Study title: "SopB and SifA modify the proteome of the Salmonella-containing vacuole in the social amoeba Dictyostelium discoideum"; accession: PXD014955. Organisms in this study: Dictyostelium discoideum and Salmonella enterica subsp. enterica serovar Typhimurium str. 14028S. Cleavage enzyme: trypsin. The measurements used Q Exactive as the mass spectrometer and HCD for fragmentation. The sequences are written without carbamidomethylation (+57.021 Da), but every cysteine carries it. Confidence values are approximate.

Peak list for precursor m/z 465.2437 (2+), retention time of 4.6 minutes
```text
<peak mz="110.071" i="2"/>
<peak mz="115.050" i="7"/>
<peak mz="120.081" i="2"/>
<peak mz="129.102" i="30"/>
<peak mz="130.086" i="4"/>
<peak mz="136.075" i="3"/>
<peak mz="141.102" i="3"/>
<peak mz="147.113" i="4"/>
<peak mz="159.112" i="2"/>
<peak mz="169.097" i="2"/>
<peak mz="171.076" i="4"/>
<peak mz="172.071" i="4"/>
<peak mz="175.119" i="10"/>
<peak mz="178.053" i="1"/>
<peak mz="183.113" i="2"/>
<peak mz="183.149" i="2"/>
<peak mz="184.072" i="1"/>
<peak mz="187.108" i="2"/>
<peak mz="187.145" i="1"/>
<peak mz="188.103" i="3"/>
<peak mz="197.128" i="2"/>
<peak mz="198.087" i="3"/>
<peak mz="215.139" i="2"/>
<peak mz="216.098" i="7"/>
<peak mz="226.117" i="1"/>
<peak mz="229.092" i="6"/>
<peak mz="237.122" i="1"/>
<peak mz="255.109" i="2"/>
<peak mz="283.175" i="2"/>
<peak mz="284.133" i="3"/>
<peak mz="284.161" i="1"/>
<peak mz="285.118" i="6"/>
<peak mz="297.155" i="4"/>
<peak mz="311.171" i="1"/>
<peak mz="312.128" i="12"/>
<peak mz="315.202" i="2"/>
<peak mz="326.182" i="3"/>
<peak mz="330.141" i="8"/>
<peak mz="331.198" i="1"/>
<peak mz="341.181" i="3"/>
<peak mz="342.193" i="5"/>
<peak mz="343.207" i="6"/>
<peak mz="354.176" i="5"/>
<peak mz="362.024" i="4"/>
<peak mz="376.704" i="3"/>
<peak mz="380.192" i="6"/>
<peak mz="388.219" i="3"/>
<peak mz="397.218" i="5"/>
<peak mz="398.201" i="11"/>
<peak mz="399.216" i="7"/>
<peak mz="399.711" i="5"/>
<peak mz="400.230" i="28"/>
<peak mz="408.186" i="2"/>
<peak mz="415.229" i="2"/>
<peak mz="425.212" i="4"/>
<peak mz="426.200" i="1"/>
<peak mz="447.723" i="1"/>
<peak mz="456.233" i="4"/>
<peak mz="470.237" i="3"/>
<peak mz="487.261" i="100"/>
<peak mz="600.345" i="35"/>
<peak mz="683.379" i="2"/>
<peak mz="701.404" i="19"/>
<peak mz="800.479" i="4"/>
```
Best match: GGNTLSGPAR
Estimated probability: 99%
Elemental formula: C37H64N14O14 | Calculated monoisotopic mass: 928.4726 Da | Intensity explained: 65% | Precursor neutral mass: 928.473 Da | Cleavage: one end was not made by the enzyme | Order taken from the database: P8-A9
Fragment matches: 487.261 [y5] | 600.345 [y6] | 400.230 [y4] | 312.128 [b4-H2O] | 175.119 [y1] | 330.141 [b4] | 399.216 [y8-H2O(2+)] | 115.050 [b2] | 216.098 [int NT] | 229.092 [b3] | 343.207 [y3] | 399.711 [y8-NH3(2+)] | 342.193 [y7-H2O(2+)] | 425.212 [b5-H2O] | 456.233 [precursor-H2O(2+)] | 172.071 [int GN] | 470.237 [y5-NH3] | 198.087 [int NT-H2O] | 141.102 [int PA-CO] | 188.103 [int NT-CO] | 326.182 [y3-NH3] | 683.379 [y7-H2O] | 197.128 [int TL-H2O] | 169.097 [int PA] | 215.139 [int TL] | 187.145 [int TL-CO] | 426.200 [b5-NH3] | 226.117 [int GPA]